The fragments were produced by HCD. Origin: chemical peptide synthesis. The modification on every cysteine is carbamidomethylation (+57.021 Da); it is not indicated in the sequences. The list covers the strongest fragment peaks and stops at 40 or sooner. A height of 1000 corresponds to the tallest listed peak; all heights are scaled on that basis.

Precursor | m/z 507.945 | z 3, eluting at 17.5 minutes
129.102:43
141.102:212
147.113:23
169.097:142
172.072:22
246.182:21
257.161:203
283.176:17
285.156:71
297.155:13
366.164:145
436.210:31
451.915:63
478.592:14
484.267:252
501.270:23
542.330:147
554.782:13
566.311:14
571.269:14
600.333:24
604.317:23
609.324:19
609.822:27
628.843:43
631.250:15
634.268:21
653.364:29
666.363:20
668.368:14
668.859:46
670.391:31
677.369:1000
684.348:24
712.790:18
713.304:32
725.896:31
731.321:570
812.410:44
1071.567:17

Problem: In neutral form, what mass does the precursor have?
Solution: Result 1520.813 Da; calc: (m/z − 1.00728) × 3.

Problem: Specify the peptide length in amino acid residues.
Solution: Residues: 14.

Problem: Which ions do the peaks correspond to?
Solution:
129.102 y1-H2O
141.102 a2
147.113 y1
169.097 b2
246.182 y2
283.176 int PGK
297.155 int QPA
451.915 y12^3+
484.267 y13^3+
542.330 y5
571.269 int PGKCQ
600.333 y10^2+
628.843 y11^2+
653.364 y6-NH3
668.859 y12-NH3^2+
670.391 y6
677.369 y12^2+
684.348 int PGKCQI
725.896 y13^2+
1071.567 y9

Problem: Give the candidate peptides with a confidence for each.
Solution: APPGKCQIQPAQVK
Chance of being right: 99%